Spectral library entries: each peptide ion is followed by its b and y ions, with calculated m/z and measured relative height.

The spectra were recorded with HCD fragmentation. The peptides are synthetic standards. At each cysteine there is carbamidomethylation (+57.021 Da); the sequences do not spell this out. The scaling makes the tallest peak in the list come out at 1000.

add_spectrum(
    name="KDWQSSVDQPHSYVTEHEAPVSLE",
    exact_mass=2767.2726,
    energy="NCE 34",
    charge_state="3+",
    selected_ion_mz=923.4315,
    ms2=[(148.060,629,"y1"),(244.129,393,"b2"),(261.145,393,"y2"),(348.177,281,"y3"),(430.208,258,"b3"),(447.245,135,"y4"),(473.717,45,"b8^2+"),(537.746,34,"b9^2+"),(544.298,1000,"y5"),(558.267,169,"b4"),(586.273,34,"b10^2+"),(615.335,213,"y6"),(645.299,157,"b5"),(654.802,225,"b11^2+"),(698.318,281,"b12^2+"),(732.331,169,"b6"),(779.850,146,"b13^2+"),(799.378,101,"y14^2+"),(829.384,213,"b14^2+"),(831.400,382,"b7"),(879.908,112,"b15^2+"),(881.436,90,"y8"),(944.429,494,"b16^2+"),(946.427,517,"b8"),(1012.958,191,"b17^2+"),(1074.485,382,"b9"),(1077.480,270,"b18^2+"),(1111.527,45,"y10"),(1112.998,326,"b19^2+")]
)

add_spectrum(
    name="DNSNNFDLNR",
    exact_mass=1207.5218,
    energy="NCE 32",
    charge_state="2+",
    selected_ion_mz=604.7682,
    ms2=[(175.119,240,"y1"),(230.077,800,"b2"),(289.162,410,"y2"),(317.109,130,"b3"),(402.246,650,"y3"),(431.152,60,"b4"),(517.273,890,"y4"),(545.195,60,"b5"),(664.341,720,"y5"),(778.384,640,"y6"),(892.427,630,"y7"),(979.459,1000,"y8")]
)

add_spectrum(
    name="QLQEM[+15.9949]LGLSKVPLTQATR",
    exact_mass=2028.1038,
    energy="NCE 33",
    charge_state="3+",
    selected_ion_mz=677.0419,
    ms2=[(175.119,30,"y1"),(242.150,40,"b2"),(347.204,20,"y3"),(370.208,20,"b3"),(393.727,140,"y7^2+"),(443.261,20,"y8^2+"),(475.262,40,"y4"),(576.310,140,"y5"),(635.878,40,"y12^2+"),(689.394,70,"y6"),(692.420,30,"y13^2+"),(765.937,40,"y14^2+"),(786.447,1000,"y7"),(830.459,40,"y15^2+"),(885.515,160,"y8"),(894.488,50,"y16^2+"),(1013.610,40,"y9"),(1100.642,70,"y10"),(1270.748,20,"y12")]
)

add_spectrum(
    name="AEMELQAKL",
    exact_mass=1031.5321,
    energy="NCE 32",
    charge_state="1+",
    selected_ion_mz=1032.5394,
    ms2=[(201.087,350,"b2"),(260.197,250,"y2"),(331.234,200,"y3"),(332.127,360,"b3"),(459.293,300,"y4"),(461.170,1000,"b4"),(572.377,230,"y5"),(574.254,470,"b5"),(701.419,90,"y6"),(702.313,330,"b6"),(773.350,300,"b7"),(832.460,90,"y7")]
)

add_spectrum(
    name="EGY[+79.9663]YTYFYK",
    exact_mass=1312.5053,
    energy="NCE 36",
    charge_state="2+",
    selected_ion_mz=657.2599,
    ms2=[(147.113,610,"y1"),(187.071,50,"b2"),(310.176,1000,"y2"),(430.101,70,"b3"),(457.245,690,"y3"),(593.164,30,"b4"),(620.308,350,"y4"),(721.356,370,"y5"),(857.275,10,"b6"),(884.419,240,"y6"),(1127.448,70,"y7"),(1184.470,30,"y8")]
)

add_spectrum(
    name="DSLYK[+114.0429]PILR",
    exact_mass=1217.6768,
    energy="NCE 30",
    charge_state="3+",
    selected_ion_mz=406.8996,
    ms2=[(175.119,110,"y1"),(203.066,90,"b2"),(249.674,100,"y4^2+"),(288.203,120,"y2"),(316.150,70,"b3"),(370.742,50,"y5^2+"),(401.287,110,"y3"),(452.274,40,"y6^2+"),(479.214,20,"b4"),(498.340,1000,"y4"),(740.478,50,"y5"),(903.541,20,"y6")]
)

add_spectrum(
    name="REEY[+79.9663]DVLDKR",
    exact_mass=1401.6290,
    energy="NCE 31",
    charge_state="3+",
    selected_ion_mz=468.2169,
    ms2=[(152.111,60,"y2^2+"),(175.119,120,"y1"),(209.624,40,"y3^2+"),(266.166,270,"y4^2+"),(286.151,70,"b2"),(303.214,600,"y2"),(315.700,280,"y5^2+"),(329.615,20,"b4^2+"),(387.129,30,"b5^2+"),(415.194,190,"b3"),(418.241,500,"y3"),(494.729,20,"y7^2+"),(531.325,470,"y4"),(623.771,20,"y9^2+"),(630.393,60,"y5"),(658.223,120,"b4"),(745.420,30,"y6"),(773.250,1000,"b5"),(872.319,340,"b6"),(985.403,30,"b7"),(1100.430,60,"b8")]
)

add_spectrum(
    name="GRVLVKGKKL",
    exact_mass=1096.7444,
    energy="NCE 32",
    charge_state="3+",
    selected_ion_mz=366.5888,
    ms2=[(132.102,90,"y1"),(214.130,250,"b2"),(260.197,310,"y2"),(313.198,430,"b3"),(388.292,60,"y3"),(419.785,140,"b8^2+"),(426.282,1000,"b4"),(445.313,210,"y4"),(483.832,110,"b9^2+"),(525.351,350,"b5"),(573.408,230,"y5"),(653.446,180,"b6"),(838.562,150,"b8")]
)

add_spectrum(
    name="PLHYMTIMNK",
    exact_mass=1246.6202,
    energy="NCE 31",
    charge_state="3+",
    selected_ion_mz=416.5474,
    ms2=[(147.113,396,"y1"),(256.137,208,"b4^2+"),(261.156,698,"y2"),(321.657,42,"b5^2+"),(348.203,1000,"b3"),(372.181,42,"b6^2+"),(392.196,906,"y3"),(505.280,344,"y4"),(511.266,656,"b4"),(519.249,31,"y8^2+"),(606.328,510,"y5"),(642.307,146,"b5"),(737.368,125,"y6"),(743.354,229,"b6"),(900.432,62,"y7")]
)

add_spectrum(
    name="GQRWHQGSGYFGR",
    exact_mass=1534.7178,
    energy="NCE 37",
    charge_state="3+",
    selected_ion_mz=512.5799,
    ms2=[(175.119,310,"y1"),(186.087,120,"b2"),(232.140,180,"y2"),(271.640,30,"y4^2+"),(333.167,310,"b5^2+"),(342.188,570,"b3"),(379.209,410,"y3"),(397.196,210,"b6^2+"),(425.707,80,"b7^2+"),(436.206,10,"y8^2+"),(469.223,30,"b8^2+"),(497.734,70,"b9^2+"),(504.736,40,"y9^2+"),(528.268,170,"b4"),(542.272,160,"y4"),(579.265,30,"b10^2+"),(599.294,390,"y5"),(665.327,620,"b5"),(675.826,60,"y11^2+"),(686.326,370,"y6"),(743.347,1000,"y7"),(793.385,30,"b6"),(850.407,10,"b7"),(871.406,260,"y8"),(994.460,10,"b9")]
)

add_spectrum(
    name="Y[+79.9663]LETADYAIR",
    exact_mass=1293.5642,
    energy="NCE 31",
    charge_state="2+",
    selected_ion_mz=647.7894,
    ms2=[(175.119,200,"y1"),(288.203,80,"y2"),(357.121,420,"b2"),(359.240,170,"y3"),(486.164,60,"b3"),(522.303,380,"y4"),(587.211,50,"b4"),(637.330,340,"y5"),(708.367,450,"y6"),(809.415,1000,"y7"),(938.458,920,"y8"),(1051.542,40,"y9")]
)